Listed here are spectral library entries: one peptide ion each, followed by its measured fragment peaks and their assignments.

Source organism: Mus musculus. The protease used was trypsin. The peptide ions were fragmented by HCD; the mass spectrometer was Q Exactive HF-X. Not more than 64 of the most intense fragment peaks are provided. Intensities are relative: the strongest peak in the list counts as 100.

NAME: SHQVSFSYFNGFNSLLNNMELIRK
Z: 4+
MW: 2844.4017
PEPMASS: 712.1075
# m/z, relative abundance, ion
195.088, 2, 
197.104, 4, a2
197.128, 3, 
199.180, 5, 
207.111, 12, 
217.097, 12, 
223.108, 22, 
225.098, 55, b2
262.118, 25, FN internal
283.144, 17, 
303.213, 38, y2
315.166, 18, QVS internal
319.140, 27, FNG internal
353.157, 55, b3
395.201, 8, 
411.225, 8, 
416.299, 14, y3
421.186, 18, 
452.223, 46, b4
452.772, 8, 
521.246, 26, b5-H2O
529.382, 28, y4
539.256, 30, b5
565.821, 17, y9++
589.323, 13, 
624.802, 40, 
658.429, 29, y5
665.879, 26, y11++
668.311, 34, b6-H2O
686.324, 26, b6
722.900, 44, y12++
755.346, 84, b7-H2O
773.357, 58, b7
789.469, 25, y6
824.945, 56, y14++
858.944, 44, 
881.966, 60, y15++
903.510, 32, y7
918.408, 59, b8-H2O
936.419, 47, b8
955.502, 30, y16++
1000.528, 22, y8-NH3
1002.538, 15, 
1009.541, 14, 
1017.552, 100, y8
1113.610, 19, y9-NH3
1130.634, 87, y9
1177.639, 11, 
1243.716, 25, y10
1254.553, 6, b11
1269.716, 11, 
1313.715, 5, y11-NH3
1330.754, 24, y11
1427.768, 7, y12-NH3
1444.792, 18, y12
1446.778, 6, 
1648.874, 3, y14
1649.841, 2, 
Chance of being right: 0.99